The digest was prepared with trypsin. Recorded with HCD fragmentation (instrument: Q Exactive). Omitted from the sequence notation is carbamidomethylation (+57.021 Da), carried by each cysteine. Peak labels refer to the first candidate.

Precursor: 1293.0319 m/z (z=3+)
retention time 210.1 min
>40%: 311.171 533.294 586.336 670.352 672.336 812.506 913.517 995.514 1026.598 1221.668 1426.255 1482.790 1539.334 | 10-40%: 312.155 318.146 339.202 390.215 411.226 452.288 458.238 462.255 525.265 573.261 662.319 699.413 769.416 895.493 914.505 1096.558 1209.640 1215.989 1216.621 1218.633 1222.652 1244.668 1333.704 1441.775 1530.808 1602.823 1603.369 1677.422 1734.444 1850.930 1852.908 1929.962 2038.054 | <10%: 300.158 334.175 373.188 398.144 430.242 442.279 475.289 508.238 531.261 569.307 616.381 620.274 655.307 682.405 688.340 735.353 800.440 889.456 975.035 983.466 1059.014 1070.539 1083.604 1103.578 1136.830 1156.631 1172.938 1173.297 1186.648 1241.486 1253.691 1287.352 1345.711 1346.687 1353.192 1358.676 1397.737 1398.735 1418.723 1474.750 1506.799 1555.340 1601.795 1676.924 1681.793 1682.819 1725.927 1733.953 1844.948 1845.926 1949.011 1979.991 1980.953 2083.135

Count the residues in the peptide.
Residue count: 35.

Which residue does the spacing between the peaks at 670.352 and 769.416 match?
Peak-to-peak difference 99.064; matches valine (V), residue mass 99.068.

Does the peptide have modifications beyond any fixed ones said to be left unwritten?
No, none.

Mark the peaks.
m/z 462.255: y4
m/z 533.294: y5
m/z 670.352: y6
m/z 769.416: y7
m/z 995.514: y9
m/z 1096.558: y10
m/z 1209.640: y11
m/z 1506.799: y14
m/z 1949.011: y18
m/z 975.035: y18²⁺
m/z 1253.691: y23²⁺
m/z 1333.704: y24²⁺
m/z 1397.737: y25²⁺
m/z 1426.255: y26²⁺
m/z 1482.790: y27²⁺
m/z 1539.334: y28²⁺
m/z 1603.369: y29²⁺
m/z 1676.924: y30²⁺
m/z 1733.953: y31²⁺
m/z 1221.668: y33³⁺
m/z 312.155: b3
m/z 411.226: b4
m/z 525.265: b5
m/z 672.336: b6
m/z 800.440: b7
m/z 913.517: b8
m/z 1026.598: b9
m/z 1083.604: b10
m/z 1441.775: b26²⁺
m/z 1602.823: y15-H2O
m/z 1530.808: y28-NH3²⁺
m/z 508.238: b5-NH3
m/z 655.307: b6-NH3
m/z 895.493: b8-H2O
m/z 2083.135: b19-H2O
m/z 1287.352: p-NH3³⁺
m/z 311.171: internal-PVN
m/z 390.215: internal-NFK
m/z 458.238: internal-PVNF
m/z 586.336: internal-PVNFK
m/z 699.413: internal-PVNFKL
m/z 1677.422: y30²⁺+i
m/z 1734.444: y31²⁺+i

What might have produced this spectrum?
VDPVNFKLLGQCFLVVVATRNPSLLTPEVHASLDK
Match probability: 90%